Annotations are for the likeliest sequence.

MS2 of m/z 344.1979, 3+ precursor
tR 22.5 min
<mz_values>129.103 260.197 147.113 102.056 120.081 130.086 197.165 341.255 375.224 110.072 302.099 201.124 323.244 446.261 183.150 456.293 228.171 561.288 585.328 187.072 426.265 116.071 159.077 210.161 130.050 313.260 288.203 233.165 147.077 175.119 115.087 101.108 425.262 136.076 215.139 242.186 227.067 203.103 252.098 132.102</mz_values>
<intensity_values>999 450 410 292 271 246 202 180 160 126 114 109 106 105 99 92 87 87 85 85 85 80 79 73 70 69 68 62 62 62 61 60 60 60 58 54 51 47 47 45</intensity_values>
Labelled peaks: 129.103: y1-H2O, 260.197: y2, 147.113: y1, 102.056: imm. E, 130.086: y1-NH3, 341.255: b3, 375.224: y3, 302.099: int. DAD, 323.244: b3-H2O, 446.261: y4, 228.171: b2, 561.288: y5, 585.328: b5, 210.161: b2-H2O, 313.260: a3, 101.108: a1, 242.186: y2-H2O
Interpretation: KVLEDADLK
ID confidence: near certain
Mods: none
Elemental formula: C45H79N11O16
Theoretical neutral mass: 1029.5706 Da
Matched intensity: 64%
Backbone bonds with an ion: 7 of 8

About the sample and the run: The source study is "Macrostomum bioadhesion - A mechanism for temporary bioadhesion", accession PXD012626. The material is from Macrostomum lignano. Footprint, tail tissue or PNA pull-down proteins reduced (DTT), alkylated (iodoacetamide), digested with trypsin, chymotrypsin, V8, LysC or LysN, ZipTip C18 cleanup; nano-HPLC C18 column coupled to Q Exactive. Proteins were cut into peptides with Lys-N. Instrument used: Q Exactive. Fragmentation used: HCD.